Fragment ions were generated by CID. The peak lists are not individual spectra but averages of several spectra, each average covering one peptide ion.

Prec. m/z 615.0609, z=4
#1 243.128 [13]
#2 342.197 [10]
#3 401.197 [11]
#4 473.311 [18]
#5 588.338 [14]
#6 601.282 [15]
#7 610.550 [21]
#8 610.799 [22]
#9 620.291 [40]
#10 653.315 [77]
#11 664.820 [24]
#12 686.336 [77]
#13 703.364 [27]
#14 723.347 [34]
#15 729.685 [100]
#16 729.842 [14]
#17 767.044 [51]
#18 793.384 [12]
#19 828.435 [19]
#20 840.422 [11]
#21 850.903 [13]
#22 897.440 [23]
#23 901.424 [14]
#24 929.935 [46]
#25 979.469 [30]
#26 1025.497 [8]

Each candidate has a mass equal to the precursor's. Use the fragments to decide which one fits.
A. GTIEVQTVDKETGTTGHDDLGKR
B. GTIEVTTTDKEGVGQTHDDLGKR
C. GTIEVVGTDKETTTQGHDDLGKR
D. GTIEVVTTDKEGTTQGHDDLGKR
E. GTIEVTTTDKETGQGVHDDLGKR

Choose C, GTIEVVGTDKETTTQGHDDLGKR.

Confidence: 0.99
Peaks accounted for: 653.32 = y18³⁺; 686.34 = y19³⁺; 767.04 = y21³⁺; 929.94 = y17²⁺; 620.29 = y17³⁺; 979.47 = y18²⁺; 703.36 = y6; 664.82 = y12²⁺; 897.44 = y8; 610.80 = p-NH3⁴⁺; 610.55 = p-H2O⁴⁺; 473.31 = y4; 601.28 = y16³⁺; 588.34 = y5; 901.42 = y16²⁺; 243.13 = internal-IE; 850.90 = y15²⁺; 793.38 = y14²⁺; 840.42 = y7; 401.20 = b4; 342.20 = internal-IEV; 1025.50 = y9